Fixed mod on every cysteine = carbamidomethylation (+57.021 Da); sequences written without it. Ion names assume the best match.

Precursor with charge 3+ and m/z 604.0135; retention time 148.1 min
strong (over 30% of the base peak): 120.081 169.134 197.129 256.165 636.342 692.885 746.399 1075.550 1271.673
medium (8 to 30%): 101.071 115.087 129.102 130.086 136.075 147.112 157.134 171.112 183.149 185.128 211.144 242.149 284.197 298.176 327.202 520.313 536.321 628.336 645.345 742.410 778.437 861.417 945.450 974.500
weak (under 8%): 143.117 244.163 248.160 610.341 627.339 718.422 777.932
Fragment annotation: 147.112 -> y1 +K; 645.345 -> y5; 746.399 -> y6 +T; 861.417 -> y7 +D; 974.500 -> y8 +L; 1075.550 -> y9 +T; 1271.673 -> y11 +PV; 636.342 -> y11^2+; 692.885 -> y12^2+ +L; 742.410 -> y13^2+ +V; 777.932 -> y14^2+ +A; 256.165 -> b3 +AAI; 327.202 -> b4 +A; 129.102 -> y1-18; 130.086 -> y1-17; 627.339 -> y11-18^2+; 115.087 -> a2; 143.117 -> int. AV-28; 157.134 -> int. AI-28; 169.134 -> int. PV-28; 171.112 -> int. AV; 183.149 -> int. LP-28; 185.128 -> int. AI; 197.129 -> int. PV; 211.144 -> int. LP; 284.197 -> int. IAV; 298.176 -> int. PVT; 778.437 -> y14^2+ isotope
Call: AAIAVLPVTLDTPMNRK (confidence 99%)
Theoretical neutral mass: 1809.0182 Da
Share of listed intensity explained: 84%
Protein: Dihydropteridine reductase (QDPR, P09417)
Taxon: Homo sapiens
Residues the ladder does not order: A1-I3, P7-V8, P13-R16

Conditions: The sample derives from Homo sapiens. The sample: method: Q Exactive, LC-MS/MS. The experiment used HCD for fragmentation.